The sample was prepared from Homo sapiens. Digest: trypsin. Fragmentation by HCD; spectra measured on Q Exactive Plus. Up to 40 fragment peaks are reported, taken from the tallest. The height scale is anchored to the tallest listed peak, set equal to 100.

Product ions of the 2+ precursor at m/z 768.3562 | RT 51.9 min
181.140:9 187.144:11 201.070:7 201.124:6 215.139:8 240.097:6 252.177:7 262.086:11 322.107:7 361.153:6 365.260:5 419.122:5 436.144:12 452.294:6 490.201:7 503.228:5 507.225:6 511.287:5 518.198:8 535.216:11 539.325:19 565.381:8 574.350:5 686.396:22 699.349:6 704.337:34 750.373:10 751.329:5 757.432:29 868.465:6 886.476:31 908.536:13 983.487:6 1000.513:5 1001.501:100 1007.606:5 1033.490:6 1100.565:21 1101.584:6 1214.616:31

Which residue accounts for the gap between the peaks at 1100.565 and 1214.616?
They sit 114.051 apart, and that matches asparagine (N) (residue mass 114.043).

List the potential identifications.
SSM(ox)NVDEAFSSLAR(+6) (high, 99%)

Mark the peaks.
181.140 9 y1
187.144 11 unknown
201.070 7 unknown
201.124 6 internal SL
215.139 8 unknown
240.097 6 unknown
252.177 7 y2
262.086 11 internal M(ox)N
322.107 7 b3
361.153 6 internal M(ox)NV
365.260 5 y3
419.122 5 b4-NH3
436.144 12 unknown
452.294 6 y4
490.201 7 unknown
503.228 5 unknown
507.225 6 a5
511.287 5 unknown
518.198 8 b5-NH3
535.216 11 b5
539.325 19 y5
565.381 8 unknown
574.350 5 unknown
686.396 22 y6
699.349 6 unknown
704.337 34 unknown
750.373 10 unknown
751.329 5 unknown
757.432 29 y7
868.465 6 y8-H2O
886.476 31 y8
908.536 13 unknown
983.487 6 y9-H2O
1000.513 5 unknown
1001.501 100 y9
1007.606 5 unknown
1033.490 6 unknown
1100.565 21 y10
1101.584 6 unknown
1214.616 31 y11

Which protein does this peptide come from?
Ras-related protein Rab-13 (RAB13, P51153), residues 154 to 167.